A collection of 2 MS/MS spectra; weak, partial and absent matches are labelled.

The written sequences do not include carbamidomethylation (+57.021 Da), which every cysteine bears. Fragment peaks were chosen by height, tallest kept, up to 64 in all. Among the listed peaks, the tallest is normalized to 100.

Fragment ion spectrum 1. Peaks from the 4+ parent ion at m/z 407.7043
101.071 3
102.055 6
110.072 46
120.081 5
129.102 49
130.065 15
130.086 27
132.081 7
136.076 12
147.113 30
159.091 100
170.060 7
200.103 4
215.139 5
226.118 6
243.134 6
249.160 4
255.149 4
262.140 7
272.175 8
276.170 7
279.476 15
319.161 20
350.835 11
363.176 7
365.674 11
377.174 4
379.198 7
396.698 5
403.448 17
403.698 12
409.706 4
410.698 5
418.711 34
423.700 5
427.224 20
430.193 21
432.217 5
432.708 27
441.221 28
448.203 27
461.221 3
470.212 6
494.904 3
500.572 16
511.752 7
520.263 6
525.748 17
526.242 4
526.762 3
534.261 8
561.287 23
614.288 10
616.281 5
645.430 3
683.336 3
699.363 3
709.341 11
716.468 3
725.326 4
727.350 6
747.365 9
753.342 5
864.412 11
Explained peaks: y1 +K (147.113), y2 +D (262.140), y3 +G (319.161), y4 +E (448.203), y5 +I (561.287), y6 +W (747.365), y12(3+) (500.572), b7(2+) (441.221), b8(2+) +W (534.261), y1-H2O (129.102), y1-NH3 (130.086), y4-H2O (430.193), y6-NH3(2+) (365.674), b2-H2O (226.118), b6-NH3 (727.350), b7-NH3 (864.412), b7-H2O(2+) (432.217), b7-NH3(2+) (432.708), b8-NH3(2+) (525.748), parent-NH3(4+) (403.448), int IE-CO (215.139), int IE (243.134), imm E (102.055), imm H (110.072), imm W (159.091), parent-NH3(4+)+i (403.698)
Peptide call: KN[Deamidated]RGWTHWIEGDK (likely)

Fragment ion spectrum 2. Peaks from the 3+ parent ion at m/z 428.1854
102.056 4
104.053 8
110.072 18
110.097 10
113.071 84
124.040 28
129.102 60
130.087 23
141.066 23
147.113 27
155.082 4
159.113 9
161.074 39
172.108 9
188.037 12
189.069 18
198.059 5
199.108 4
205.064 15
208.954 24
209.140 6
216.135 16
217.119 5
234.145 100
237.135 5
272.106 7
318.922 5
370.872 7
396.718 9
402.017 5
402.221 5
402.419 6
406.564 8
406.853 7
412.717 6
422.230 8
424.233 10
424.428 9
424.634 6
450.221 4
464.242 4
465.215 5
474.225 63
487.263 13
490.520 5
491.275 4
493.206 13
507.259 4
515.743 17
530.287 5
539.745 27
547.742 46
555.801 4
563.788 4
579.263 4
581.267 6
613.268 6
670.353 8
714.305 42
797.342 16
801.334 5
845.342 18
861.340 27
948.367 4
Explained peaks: y1 +K (147.113), y2 +S (234.145), y4 +TD (450.221), y5 +E (579.263), y8(2+) +PRD (474.225), y9(2+) +M (539.745), y10(2+) +M[Oxidation] (613.268), b2 +GM[Oxidation] (205.064), y1-H2O (129.102), y1-NH3 (130.087), y2-H2O (216.135), y2-NH3 (217.119), y8-H2O(2+) (465.215), y10-CH4SO(2+) (581.267), b2-CH4SO (141.066), b3-CH4SO (272.106), parent-CH4SO(3+) (406.853), int PRDETD (714.305), imm E (102.056), imm M (104.053)
Peptide call: GM[Oxidation]MPRDETDSK (likely); else GMM[Oxidation]PRDETDSK (unlikely)
Localization is not certain.

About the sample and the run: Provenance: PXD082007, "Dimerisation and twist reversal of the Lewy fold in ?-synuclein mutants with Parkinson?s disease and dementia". The specimen is from Homo sapiens. Conditions of this sample: material: brain; extract: sarkosyl-insoluble fraction; clinical group: Parkinson's disease; method: label-free LC-MS/MS, Q Exactive Plus. Proteins were proteolysed with trypsin. Frag. method: HCD.